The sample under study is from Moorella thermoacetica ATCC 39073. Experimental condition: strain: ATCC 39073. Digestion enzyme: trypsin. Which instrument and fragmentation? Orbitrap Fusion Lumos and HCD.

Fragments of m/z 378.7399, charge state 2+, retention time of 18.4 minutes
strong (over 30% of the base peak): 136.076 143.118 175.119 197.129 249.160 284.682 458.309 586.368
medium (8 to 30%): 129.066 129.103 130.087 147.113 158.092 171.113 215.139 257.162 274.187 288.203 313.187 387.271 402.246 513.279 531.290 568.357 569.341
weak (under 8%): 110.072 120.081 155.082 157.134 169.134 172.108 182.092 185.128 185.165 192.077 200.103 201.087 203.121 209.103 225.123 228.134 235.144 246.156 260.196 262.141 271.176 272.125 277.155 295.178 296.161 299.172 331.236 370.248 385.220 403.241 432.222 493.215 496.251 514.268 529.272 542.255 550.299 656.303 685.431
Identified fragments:
- y5, 586.37
- a2, 143.12
- y1, 175.12
- y4, 458.31
- y5-NH3, 569.34
- y3, 387.27
- y2, 274.19
- b2, 171.11
- QAL internal, 313.19
- y2-NH3, 257.16
- y1-NH3, 158.09
- QA internal, 200.10
- b3, 299.17
- y3-NH3, 370.25
- a3, 271.18
- AL-CO internal, 157.13
- VQ internal, 228.13
- AL internal, 185.13
- y6, 685.43
- QA-CO internal, 172.11
Peptide call: AVQALVR
How sure: 0.99
PTMs: none | Theoretical neutral mass: 755.4654 Da | Error: -0.2 ppm | Backbone bonds with an ion: 6 of 6 | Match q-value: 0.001 | Residues the ladder does not order: none